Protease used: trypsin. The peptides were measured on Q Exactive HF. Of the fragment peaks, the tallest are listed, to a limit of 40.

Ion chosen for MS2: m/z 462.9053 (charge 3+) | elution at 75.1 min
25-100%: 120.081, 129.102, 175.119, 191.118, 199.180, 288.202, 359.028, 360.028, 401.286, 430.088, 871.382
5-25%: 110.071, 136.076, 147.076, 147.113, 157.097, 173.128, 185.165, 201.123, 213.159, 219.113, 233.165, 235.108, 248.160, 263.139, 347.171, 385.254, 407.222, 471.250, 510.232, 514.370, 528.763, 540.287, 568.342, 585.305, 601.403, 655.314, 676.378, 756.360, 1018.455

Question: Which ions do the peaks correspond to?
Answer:
  175.119 y1 +R
  540.287 y4 +EHV
  655.314 y5 +D
  756.360 y6 +T
  871.382 y7 +D
  1018.455 y8 +F
  157.097 b2 +GV
  129.102 a2
  110.071 imm H
  120.081 imm F

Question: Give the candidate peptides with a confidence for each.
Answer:
1) GVVLFDTDEHVR, probability 99%

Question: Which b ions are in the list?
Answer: b2.

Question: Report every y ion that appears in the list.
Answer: y1, y4, y5, y6, y7 and y8.